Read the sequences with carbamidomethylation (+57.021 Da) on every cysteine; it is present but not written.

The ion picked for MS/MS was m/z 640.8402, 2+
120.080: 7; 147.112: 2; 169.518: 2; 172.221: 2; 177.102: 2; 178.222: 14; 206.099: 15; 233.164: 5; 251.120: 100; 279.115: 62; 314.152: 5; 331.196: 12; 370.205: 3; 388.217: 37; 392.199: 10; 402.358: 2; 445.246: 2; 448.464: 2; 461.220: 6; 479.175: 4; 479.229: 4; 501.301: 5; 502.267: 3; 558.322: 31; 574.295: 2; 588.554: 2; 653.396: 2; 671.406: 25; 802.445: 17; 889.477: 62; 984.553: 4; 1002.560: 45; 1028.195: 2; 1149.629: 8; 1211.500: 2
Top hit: MFLSMLGIGPSK (0.99)
Formula: C58H97N13O15S2 | Mass error: -0.8 ppm | Species: Mycolicibacterium smegmatis | Precursor neutral mass: 1279.666 Da | Stretches of unproven order: P10-S11
Assigned peaks:
imm. F: 120.080
y1: 147.112
a2: 251.120
b2: 279.115
y3: 331.196
y4-H2O: 370.205
y4: 388.217
b3: 392.199
y9(2+): 445.246
b4-H2O: 461.220
b4: 479.229
y5: 501.301
y6: 558.322
y7-H2O: 653.396
y7: 671.406
y8: 802.445
y9: 889.477
y10-H2O: 984.553
y10: 1002.560
y11: 1149.629

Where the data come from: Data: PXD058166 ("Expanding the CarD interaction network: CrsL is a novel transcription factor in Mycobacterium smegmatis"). Organism: Mycolicibacterium smegmatis. Conditions of this sample: material: cells; genotype: CarD-FLAG; treatment: anhydrotetracycline induction; dose: 1 ng/mL anhydrotetracycline; time: stationary phase (24 h); medium: Middlebrook 7H9 with 0.2% glycerol and 0.05% Tween 80; extract: anti-FLAG immunoprecipitation eluate. Proteins were digested with trypsin. Acquisition: HCD on Orbitrap Fusion Lumos.